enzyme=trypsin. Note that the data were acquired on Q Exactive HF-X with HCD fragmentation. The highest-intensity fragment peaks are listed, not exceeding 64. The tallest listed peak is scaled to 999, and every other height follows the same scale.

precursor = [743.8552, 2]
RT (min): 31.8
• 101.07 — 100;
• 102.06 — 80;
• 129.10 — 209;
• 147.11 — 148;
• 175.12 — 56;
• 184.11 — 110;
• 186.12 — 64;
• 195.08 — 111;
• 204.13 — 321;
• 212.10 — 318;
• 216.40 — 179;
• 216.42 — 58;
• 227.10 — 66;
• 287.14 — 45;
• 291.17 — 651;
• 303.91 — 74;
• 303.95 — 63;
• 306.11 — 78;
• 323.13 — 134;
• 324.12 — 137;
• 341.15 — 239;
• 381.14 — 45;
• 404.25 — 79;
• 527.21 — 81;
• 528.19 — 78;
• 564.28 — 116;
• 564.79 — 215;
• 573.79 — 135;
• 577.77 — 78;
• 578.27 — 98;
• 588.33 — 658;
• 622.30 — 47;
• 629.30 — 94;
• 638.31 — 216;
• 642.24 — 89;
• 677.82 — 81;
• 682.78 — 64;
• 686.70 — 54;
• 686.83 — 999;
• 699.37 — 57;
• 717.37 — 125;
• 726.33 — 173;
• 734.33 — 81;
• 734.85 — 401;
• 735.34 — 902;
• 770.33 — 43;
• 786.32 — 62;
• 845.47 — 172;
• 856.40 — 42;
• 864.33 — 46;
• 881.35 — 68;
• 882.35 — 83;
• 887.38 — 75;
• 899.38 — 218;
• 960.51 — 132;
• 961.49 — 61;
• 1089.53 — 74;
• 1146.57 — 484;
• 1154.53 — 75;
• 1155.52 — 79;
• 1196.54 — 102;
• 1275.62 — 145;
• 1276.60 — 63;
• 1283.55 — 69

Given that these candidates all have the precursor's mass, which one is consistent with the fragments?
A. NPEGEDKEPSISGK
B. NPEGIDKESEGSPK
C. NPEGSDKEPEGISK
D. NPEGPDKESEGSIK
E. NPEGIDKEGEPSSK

A, which is NPEGEDKEPSISGK. b and y ions matched in the spectrum: 21 for A, 9 for B, 10 for C, 10 for D and 9 for E.

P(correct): 99%
Peak identities: E immonium (102.06) | y1-H2O (129.10) | y1 (147.11) | a2 (184.11) | y2-H2O (186.12) | b2-NH3 (195.08) | y2 (204.13) | b2 (212.10) | internal-PE (227.10) | y3 (291.17) | b3-H2O (323.13) | b3-NH3 (324.12) | b3 (341.15) | b4-NH3 (381.14) | y4 (404.25) | b5 (527.21) | internal-PEGED (528.19) | y11-H2O++ (564.79) | y11++ (573.79) | y6 (588.33) | y12-H2O++ (629.30) | y12++ (638.31) | b6 (642.24) | y13-H2O++ (677.82) | y13++ (686.83) | y7-H2O (699.37) | y7 (717.37) | precursor-H2O++ (734.85) | precursor-NH3++ (735.34) | b7 (770.33) | y8 (845.47) | b8-NH3 (882.35) | b8 (899.38) | y9 (960.51) | y10 (1089.53) | y11 (1146.57) | b11 (1196.54) | y12 (1275.62)